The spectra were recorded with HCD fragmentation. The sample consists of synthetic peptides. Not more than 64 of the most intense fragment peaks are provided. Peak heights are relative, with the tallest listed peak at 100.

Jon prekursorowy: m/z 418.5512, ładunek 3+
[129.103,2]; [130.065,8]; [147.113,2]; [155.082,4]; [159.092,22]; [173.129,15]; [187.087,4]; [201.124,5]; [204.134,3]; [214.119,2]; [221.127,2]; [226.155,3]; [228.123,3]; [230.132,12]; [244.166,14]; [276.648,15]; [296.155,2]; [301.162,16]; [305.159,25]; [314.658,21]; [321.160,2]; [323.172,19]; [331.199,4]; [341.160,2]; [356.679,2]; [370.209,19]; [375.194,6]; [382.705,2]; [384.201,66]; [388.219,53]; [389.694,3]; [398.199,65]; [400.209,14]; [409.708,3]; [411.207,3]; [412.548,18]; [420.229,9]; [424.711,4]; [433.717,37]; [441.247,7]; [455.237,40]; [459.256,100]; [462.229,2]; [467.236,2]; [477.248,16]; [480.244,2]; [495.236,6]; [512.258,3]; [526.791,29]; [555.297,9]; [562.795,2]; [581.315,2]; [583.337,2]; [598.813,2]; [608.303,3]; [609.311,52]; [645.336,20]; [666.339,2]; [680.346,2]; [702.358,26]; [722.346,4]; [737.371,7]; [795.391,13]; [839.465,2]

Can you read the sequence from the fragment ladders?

Precursor m/z 418.5512, charge 3+, neutral mass 1252.632 Da.

y ladder, starting at 19.018 for water plus a proton, read from the C-terminus:
y1 147.113: +128.095 = K
y2 244.166: +97.053 = P
y3 331.199: +87.033 = S
y4 388.219: +57.020 = G
y5 459.256: +71.037 = A
y6 645.336: +186.080 = W
y7 702.358: +57.022 = G
Remaining mass between the last y ion and MH+: 551.28 = an unresolved gap

Beginning at a proton (1.007), read the b ions from the N-terminus:
b(n) 301.162: +300.155 = an unresolved gap
b(n) 455.237: +154.075 = possibly G + P (order not shown)
b(n) 609.311: +154.074 = possibly G + P (order not shown)
b(n) 795.391: +186.080 = W

From b 455.237, y 702.358 and the neutral mass: 97.05 = P

Putting the steps together: <gap 300.155><gap 154.075>PGWAGSPK. This is not a full sequence.

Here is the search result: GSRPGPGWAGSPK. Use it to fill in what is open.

300.155 = GSR (calculated 300.155)
154.075 = PG (calculated 154.074)
The peptide's calculated mass is 1252.631 Da.

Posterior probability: 99%
Assigned peaks: 129.103: y1-H2O+, 147.113: y1+, 155.082: int. PG, 159.092: Imm-W, 221.127: y5-H2O++, 226.155: y2-H2O+, 228.123: b5++, 230.132: y5++, 244.166: y2+, 276.648: b6++, 296.155: b7-H2O++, 301.162: b3+, 305.159: b7++, 314.658: y6-NH3++, 323.172: y6++, 331.199: y3+, 341.160: int. PGW, 370.209: y4-H2O+, 388.219: y4+, 398.199: b8++, 400.209: y8++, 412.548: p-H2O+++, 424.711: b9-H2O++, 433.717: b9++, 441.247: y5-H2O+, 455.237: b5+, 459.256: y5+, 462.229: b10++, 477.248: y10++, 495.236: int. PGPGW, 555.297: y11++, 581.315: a7+, 598.813: y12++, 609.311: b7+, 645.336: y6+, 702.358: y7+, 795.391: b8+